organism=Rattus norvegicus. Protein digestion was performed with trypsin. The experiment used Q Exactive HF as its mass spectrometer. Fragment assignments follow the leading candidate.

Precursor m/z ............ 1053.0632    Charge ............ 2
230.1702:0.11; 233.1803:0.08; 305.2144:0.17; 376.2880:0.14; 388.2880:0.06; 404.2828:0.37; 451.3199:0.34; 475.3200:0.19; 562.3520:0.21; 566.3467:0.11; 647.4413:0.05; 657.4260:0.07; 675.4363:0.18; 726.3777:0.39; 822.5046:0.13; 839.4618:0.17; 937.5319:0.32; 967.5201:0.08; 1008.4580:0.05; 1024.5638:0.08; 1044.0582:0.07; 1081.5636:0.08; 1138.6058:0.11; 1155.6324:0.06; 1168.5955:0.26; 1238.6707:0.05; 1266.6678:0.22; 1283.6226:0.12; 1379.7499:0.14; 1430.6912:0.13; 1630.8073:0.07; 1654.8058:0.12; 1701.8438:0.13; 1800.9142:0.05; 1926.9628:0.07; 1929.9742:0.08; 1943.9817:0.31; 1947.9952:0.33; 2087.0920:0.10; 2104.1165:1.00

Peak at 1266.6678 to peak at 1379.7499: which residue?
The gap is 113.0821, which matches leucine or isoleucine (L/I), residue mass 113.0841.

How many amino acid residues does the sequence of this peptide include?
Residues: 13.

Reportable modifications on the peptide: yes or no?
Modified: yes (a TMTpro tag on the N-terminus, carbamidomethylation on C11 and a TMTpro tag on K13).

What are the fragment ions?
451.3199	y1
566.3467	y2
726.3777	y3
839.4618	y4
967.5201	y5
1081.5636	y6
1168.5955	y7
1283.6226	y8
1430.6912	y9
1630.8073	y11
1701.8438	y12
404.2828	b1
475.3200	b2
562.3520	b3
675.4363	b4
822.5046	b5
937.5319	b6
1024.5638	b7
1138.6058	b8
1266.6678	b9
1379.7499	b10
1654.8058	b12
657.4260	b4-H2O
376.2880	a1
647.4413	a4
1238.6707	a9
1044.0582	parent-H2O²⁺
305.2144	intact tag

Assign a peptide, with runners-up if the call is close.
[TMTpro]-VASLFDSNQIC[Carbamidomethyl]DK[TMTpro] (prob. 0.99)

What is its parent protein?
RCG25289 (Epm2aip1, A6I3J2), residues 548 to 560.

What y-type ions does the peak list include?
y1, y2, y3, y4, y5, y6, y7, y8, y9, y11 and y12.

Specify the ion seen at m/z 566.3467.
At m/z 566.3467: y2, corresponding to the last 2 residues (DK), charge 1+.